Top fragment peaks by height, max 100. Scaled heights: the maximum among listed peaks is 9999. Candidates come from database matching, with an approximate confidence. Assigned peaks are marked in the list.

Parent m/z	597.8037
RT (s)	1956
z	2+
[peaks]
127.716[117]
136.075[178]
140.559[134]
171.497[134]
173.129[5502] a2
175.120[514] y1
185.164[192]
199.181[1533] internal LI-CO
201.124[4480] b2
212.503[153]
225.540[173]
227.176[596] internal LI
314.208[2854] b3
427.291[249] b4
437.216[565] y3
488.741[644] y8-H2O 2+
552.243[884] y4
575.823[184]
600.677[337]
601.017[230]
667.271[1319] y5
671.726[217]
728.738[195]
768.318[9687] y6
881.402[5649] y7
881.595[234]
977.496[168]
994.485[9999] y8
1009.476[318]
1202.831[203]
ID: TVLITDDFDR
Match confidence: 99%
Alternative assignments: nothing close
Mass error: +0.0 ppm
Bond coverage: 7 of 9
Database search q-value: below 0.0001
Source protein: Isoleucine--tRNA ligase (ileS, A0A0D8FWJ5)
Taxon: Ferrimicrobium acidiphilum
Precursor neutral mass: 1193.593 Da
Order not fixed by the main ion series: T1-V2, F8-D9

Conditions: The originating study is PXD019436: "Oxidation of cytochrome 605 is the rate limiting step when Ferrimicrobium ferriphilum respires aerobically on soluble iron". The sample comes from Ferrimicrobium acidiphilum DSM 19497. The sample: strain: DSM 19497; material: cells. Enzyme used for proteolysis: trypsin. Setup: Orbitrap Fusion, HCD.